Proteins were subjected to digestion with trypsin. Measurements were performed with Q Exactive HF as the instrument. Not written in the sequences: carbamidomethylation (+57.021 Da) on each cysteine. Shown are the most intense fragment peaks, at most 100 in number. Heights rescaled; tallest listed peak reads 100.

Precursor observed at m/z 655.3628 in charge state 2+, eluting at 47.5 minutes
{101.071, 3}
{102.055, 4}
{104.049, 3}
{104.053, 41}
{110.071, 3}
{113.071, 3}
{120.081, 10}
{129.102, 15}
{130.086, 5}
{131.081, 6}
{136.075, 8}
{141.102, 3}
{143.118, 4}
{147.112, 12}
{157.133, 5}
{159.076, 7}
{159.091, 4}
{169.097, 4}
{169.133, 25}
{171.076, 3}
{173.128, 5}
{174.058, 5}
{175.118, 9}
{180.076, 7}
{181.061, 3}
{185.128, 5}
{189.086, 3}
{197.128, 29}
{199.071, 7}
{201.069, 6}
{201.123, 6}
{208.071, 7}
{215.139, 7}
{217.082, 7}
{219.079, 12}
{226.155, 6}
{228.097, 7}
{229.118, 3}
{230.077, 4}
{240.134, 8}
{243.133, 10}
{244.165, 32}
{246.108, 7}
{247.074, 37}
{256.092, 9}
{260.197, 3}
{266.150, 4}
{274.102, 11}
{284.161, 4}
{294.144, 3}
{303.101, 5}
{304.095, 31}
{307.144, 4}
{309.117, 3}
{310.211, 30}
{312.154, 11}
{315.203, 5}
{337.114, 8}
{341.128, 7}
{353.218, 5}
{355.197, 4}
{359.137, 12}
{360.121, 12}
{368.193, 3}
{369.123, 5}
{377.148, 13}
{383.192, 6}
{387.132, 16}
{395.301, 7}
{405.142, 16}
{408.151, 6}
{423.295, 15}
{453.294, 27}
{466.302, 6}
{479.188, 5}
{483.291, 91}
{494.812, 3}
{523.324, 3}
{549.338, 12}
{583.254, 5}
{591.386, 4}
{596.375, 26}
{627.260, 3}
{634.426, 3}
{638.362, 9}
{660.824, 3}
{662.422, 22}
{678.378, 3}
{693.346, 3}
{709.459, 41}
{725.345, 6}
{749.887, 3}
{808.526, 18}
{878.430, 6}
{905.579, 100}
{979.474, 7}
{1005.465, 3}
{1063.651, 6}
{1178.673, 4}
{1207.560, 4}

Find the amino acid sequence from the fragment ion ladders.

Neutral mass 1308.711 Da (precursor m/z 655.3628, 2+).

With water plus a proton (19.018) as the starting point, the y ladder from the C-terminus reads:
y1 147.112: +128.094 = K
y2 244.165: +97.053 = P
y3 315.203: +71.038 = A
y5 483.291: +168.088 = tentatively A + P, order unknown
y6 596.375: +113.084 = L/I
y7 709.459: +113.084 = L/I
y8 808.526: +99.067 = V
y9 905.579: +97.053 = P
y11 1063.651: +158.072 = tentatively A + S, or G + T, order unknown
y12 1178.673: +115.022 = D
From: last y ion; to: whole peptide (MH+); difference: 131.05 = M

b-ion ladder, read starting at the N-terminus, from a single proton (1.007):
b2 247.074: +246.067 = tentatively D + M, order unknown
b3 304.095: +57.021 = G
b4 405.142: +101.047 = T

That gives MDGTPVLL[168.088]APK; these steps do not settle the rest. Each L may be isoleucine.

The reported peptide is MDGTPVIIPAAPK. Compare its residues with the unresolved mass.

168.088: PA, 168.090 by calculation
Calculated mass 1308.711 Da; observed 1308.711 Da.

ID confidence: almost certain, 99%
Fragment matches:
104.053	imm(M)
129.102	y1-H2O
130.086	y1-NH3
131.081	int(GT-CO)
141.102	int(PA-CO)
147.112	y1
159.076	int(GT)
169.097	int(PA)
169.133	int(PV-CO)
197.128	int(PV)
219.079	a2
226.155	y2-H2O
240.134	int(PAA)
244.165	y2
247.074	b2
256.092	int(DGT-H2O)
274.102	int(DGT)
304.095	b3
310.211	int(PVI)
315.203	y3
353.218	int(IPAA)
355.197	int(GTPV)
377.148	a4
387.132	b4-H2O
405.142	b4
423.295	int(PVII)
453.294	y9++
483.291	y5
494.812	y10-H2O++
523.324	y11-H2O++
583.254	b6-H2O
591.386	int(PVIIPA)
596.375	y6
709.459	y7
808.526	y8
905.579	y9
1063.651	y11
1178.673	y12